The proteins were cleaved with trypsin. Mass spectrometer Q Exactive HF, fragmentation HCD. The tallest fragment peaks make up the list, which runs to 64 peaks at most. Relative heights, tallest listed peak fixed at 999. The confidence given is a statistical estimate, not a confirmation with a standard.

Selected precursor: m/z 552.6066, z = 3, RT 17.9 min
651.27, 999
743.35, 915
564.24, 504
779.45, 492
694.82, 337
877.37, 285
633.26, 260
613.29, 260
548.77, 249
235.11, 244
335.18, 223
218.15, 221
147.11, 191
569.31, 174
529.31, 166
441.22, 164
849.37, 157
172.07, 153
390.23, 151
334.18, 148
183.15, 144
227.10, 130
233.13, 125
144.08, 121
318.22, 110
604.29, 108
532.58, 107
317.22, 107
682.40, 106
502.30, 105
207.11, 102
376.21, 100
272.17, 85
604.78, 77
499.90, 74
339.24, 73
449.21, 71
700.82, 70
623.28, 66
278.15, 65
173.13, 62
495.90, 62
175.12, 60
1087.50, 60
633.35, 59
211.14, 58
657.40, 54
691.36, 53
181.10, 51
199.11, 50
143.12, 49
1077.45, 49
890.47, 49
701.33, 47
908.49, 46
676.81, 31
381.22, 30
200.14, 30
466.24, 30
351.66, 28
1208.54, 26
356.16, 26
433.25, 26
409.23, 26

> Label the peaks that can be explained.
ion	m/z
y1	147.11
y2	278.15
y3	441.22
y4	569.31
y5	682.40
y6	779.45
y6 2+	390.23
y7	908.49
b3	449.21
b4	564.24
b5	651.27
b7	877.37
b9	1087.50
y7-H2O	890.47
b5-H2O	633.26
a5	623.28
a7	849.37
internal-PIK	339.24
internal-PIKY	502.30

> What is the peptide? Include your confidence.
RYEDSPEPIKYMK
Chance of being right: 0.99

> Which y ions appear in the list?
y1, y2, y3, y4, y5, y6 and y7.

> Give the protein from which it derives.
(thale cress) hypothetical protein (At1g14950, A0A178W9B3), residues 123 to 135 (not unique: other genes encoding it, 1).

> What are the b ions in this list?
b3, b4, b5, b7 and b9.